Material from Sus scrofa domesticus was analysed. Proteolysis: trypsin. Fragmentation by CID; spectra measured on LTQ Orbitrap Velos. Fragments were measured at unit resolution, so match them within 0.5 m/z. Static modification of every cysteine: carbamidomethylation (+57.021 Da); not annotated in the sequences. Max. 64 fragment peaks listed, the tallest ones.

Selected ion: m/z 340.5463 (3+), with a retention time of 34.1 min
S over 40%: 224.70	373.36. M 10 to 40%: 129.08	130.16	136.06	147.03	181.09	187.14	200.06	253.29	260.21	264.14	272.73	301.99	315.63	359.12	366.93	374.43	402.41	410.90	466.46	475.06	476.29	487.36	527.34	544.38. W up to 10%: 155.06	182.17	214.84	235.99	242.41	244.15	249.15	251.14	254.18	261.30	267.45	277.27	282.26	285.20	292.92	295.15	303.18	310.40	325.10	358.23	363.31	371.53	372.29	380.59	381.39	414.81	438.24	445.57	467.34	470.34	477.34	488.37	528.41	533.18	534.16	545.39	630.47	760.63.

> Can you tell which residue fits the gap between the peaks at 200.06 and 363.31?
The residue mass of tyrosine (Y) is 163.06, which matches the gap of 163.25.

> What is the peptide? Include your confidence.
AKYLGNLIK (confidence 99%)

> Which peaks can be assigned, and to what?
{"129.08": "y(1)-18", "136.06": "immonium Y", "147.03": "y(1)", "187.14": "y(3)^2", "200.06": "b(2)", "244.15": "y(4)^2", "260.21": "y(2)", "272.73": "y(5)^2", "363.31": "b(3)", "373.36": "y(3)", "374.43": "y(3)+i", "380.59": "b(7)^2", "410.90": "y(7)^2", "470.34": "y(4)-17", "475.06": "y(8)^2", "487.36": "y(4)", "488.37": "y(4)+i", "527.34": "y(5)-17", "528.41": "y(5)-17+i", "533.18": "b(5)", "534.16": "b(5)+i", "544.38": "y(5)", "545.39": "y(5)+i"}

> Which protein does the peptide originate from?
RAN binding protein 17 (RANBP17, A0A4X1U598), residues 300 to 308; the same sequence is also encoded elsewhere (other genes: 3).

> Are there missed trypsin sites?
1 altogether: after K2.